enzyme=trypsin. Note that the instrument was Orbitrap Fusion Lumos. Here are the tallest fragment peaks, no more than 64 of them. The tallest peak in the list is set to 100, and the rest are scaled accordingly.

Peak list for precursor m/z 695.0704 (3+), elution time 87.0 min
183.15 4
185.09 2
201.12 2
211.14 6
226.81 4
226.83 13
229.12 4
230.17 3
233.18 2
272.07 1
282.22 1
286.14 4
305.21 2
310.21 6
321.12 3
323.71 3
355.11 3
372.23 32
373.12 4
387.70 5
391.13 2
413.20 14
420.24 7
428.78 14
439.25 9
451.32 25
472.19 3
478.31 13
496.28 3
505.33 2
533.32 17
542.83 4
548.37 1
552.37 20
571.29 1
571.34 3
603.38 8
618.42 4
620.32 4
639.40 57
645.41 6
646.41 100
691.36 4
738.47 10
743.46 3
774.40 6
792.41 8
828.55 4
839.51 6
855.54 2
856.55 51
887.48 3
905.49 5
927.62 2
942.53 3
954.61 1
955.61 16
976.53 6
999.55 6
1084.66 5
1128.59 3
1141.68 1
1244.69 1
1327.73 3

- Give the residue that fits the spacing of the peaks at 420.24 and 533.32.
  The distance between the peaks is 113.08, which fits the residue mass of leucine or isoleucine (L/I), 113.08.

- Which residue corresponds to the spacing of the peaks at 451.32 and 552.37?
  A residue mass of 101.05, that of threonine (T), matches the observed gap of 101.05.

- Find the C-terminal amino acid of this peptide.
  The residue is lysine (K).

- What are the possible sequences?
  {"[+304.2071]-DLLPLVEGCTVSTK[+304.2071]": 0.99}

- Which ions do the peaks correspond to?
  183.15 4 LP-28 internal
185.09 2 unknown
201.12 2 TV internal
211.14 6 LP internal
226.81 4 unknown
226.83 13 unknown
229.12 4 VE internal
230.17 3 unknown
233.18 2 unknown
272.07 1 unknown
282.22 1 unknown
286.14 4 VEG internal
305.21 2 cleaved tag
310.21 6 PLV internal
321.12 3 unknown
323.71 3 unknown
355.11 3 unknown
372.23 32 unknown
373.12 4 unknown
387.70 5 unknown
391.13 2 EGCT internal
413.20 14 unknown
420.24 7 b1
428.78 14 unknown
439.25 9 PLVE internal
451.32 25 y1
472.19 3 unknown
478.31 13 unknown
496.28 3 PLVEG internal
505.33 2 a2
533.32 17 b2
542.83 4 unknown
548.37 1 unknown
552.37 20 y2
571.29 1 unknown
571.34 3 unknown
603.38 8 unknown
618.42 4 a3
620.32 4 unknown
639.40 57 y3
645.41 6 unknown
646.41 100 b3
691.36 4 unknown
738.47 10 y4
743.46 3 b4
774.40 6 unknown
792.41 8 unknown
828.55 4 a5
839.51 6 y5
855.54 2 unknown
856.55 51 b5
887.48 3 unknown
905.49 5 unknown
927.62 2 a6
942.53 3 y6
954.61 1 unknown
955.61 16 b6
976.53 6 unknown
999.55 6 y7
1084.66 5 b7
1128.59 3 y8
1141.68 1 b8
1244.69 1 b9
1327.73 3 b10-18

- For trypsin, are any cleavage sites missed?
  No missed sites.

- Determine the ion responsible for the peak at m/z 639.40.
  The annotation at m/z 639.40 is y3, which stands for the last 3 residues (STK), charge 1+.

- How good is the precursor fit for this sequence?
  m/z calculated: 695.0703. Resulting error: +0.1 ppm.